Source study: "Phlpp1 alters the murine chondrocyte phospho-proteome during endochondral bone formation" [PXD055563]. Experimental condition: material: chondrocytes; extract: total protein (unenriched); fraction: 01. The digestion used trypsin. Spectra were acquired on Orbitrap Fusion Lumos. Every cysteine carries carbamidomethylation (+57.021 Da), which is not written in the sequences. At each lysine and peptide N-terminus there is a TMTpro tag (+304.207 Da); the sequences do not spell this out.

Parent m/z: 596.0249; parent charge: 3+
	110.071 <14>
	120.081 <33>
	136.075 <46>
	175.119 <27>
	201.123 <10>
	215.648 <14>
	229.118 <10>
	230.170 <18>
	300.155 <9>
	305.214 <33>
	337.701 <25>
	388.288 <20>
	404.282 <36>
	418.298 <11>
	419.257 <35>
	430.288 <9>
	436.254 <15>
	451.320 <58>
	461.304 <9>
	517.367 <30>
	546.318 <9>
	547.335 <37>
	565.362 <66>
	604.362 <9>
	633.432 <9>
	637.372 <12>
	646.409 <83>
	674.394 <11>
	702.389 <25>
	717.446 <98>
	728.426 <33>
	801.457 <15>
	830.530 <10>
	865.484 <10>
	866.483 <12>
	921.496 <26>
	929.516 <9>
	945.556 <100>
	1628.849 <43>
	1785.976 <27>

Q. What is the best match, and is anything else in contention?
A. VLEALDLYNK - 99%

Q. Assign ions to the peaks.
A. 136.075: immonium Y; 201.123: int. LD-CO; 229.118: int. LD; 300.155: int. ALD; 305.214: tag ion; 404.282: b1; 451.320: y1; 517.367: b2; 565.362: y2; 646.409: b3; 717.446: b4; 728.426: y3; 830.530: b5; 945.556: b6

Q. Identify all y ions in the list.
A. y1, y2 and y3.

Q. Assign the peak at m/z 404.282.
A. m/z 404.282 is labelled b1, which refers to the first residue (V), charge 1+.

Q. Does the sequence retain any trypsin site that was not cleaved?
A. Missed sites: 0.

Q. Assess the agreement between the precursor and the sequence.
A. Error in ppm: -0.3 (calculated m/z 596.0251).